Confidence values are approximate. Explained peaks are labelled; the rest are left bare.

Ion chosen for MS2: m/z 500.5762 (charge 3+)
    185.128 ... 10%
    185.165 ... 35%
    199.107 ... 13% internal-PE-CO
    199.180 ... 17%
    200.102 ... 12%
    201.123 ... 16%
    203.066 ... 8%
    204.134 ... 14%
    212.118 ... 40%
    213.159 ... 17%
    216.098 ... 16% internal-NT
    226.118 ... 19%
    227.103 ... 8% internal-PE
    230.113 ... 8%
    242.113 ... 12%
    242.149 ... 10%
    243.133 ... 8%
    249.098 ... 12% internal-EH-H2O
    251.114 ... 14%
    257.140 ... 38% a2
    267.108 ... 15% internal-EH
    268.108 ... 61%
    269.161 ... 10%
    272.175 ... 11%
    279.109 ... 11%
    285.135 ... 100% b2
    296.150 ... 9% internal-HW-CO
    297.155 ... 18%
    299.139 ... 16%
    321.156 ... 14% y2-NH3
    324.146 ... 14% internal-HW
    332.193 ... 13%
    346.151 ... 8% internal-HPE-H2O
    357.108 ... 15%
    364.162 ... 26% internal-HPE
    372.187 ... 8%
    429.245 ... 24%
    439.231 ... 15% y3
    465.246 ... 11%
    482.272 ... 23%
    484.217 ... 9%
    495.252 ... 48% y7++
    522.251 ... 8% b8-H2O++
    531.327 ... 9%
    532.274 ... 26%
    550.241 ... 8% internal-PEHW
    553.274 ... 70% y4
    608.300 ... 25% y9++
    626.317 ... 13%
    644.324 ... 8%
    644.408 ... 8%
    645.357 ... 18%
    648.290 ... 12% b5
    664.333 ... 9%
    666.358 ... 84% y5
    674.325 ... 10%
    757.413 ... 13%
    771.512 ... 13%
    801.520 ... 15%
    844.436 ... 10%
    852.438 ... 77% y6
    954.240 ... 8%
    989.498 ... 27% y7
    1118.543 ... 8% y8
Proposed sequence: FHPEHWINTYR
Certainty: near certain, 99%
PTMs: none
Formula: C71H94N20O17
Calculated monoisotopic mass: 1498.7106 Da
Share of listed intensity explained: 51%
Cleavages seen: 7 of 10
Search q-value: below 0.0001
Protein: Valine--tRNA ligase (valS, Q8KC74)
Location: 392-402
Measured neutral mass: 1498.707 Da
Order not shown by the fragments: F1-H2, T9-R11

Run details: In terms of species, the sample is from Chlorobaculum tepidum TLS. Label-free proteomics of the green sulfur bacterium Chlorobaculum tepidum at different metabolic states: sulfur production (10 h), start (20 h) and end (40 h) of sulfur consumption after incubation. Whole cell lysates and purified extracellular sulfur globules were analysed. enzyme=trypsin. Tandem mass spectra were obtained by HCD.